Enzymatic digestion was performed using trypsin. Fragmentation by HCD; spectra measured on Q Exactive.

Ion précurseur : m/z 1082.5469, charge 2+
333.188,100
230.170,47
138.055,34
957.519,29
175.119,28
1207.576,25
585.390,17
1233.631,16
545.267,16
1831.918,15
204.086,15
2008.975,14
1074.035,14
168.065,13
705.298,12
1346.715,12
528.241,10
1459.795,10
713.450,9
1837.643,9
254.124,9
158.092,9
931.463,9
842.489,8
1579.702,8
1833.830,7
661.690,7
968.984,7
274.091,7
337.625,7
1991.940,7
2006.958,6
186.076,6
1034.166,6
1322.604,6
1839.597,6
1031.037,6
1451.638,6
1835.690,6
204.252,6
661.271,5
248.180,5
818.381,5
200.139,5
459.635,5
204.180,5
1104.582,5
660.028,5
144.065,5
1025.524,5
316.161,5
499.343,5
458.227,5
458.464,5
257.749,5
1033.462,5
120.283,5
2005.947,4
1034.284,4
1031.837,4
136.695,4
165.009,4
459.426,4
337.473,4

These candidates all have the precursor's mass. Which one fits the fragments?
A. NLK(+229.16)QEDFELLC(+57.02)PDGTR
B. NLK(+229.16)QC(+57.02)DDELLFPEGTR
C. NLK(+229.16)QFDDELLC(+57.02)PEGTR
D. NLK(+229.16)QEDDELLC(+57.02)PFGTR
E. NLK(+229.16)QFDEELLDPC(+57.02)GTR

(A)

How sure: 0.99
What each peak is: 158.092 [y1-NH3] | 175.119 [y1] | 200.139 [a2] | 230.170 [intact tag] | 316.161 [y3-NH3] | 333.188 [y3] | 528.241 [y5-NH3] | 545.267 [y5] | 585.390 [b3] | 705.298 [y6] | 713.450 [b4] | 818.381 [y7] | 842.489 [b5] | 931.463 [y8] | 957.519 [b6] | 968.984 [y14^2] | 1025.524 [y15^2] | 1074.035 [precursor-NH3^2] | 1104.582 [b7] | 1207.576 [y10] | 1233.631 [b8] | 1322.604 [y11] | 1346.715 [b9] | 1451.638 [y12] | 1459.795 [b10] | 1579.702 [y13] | 1831.918 [b13]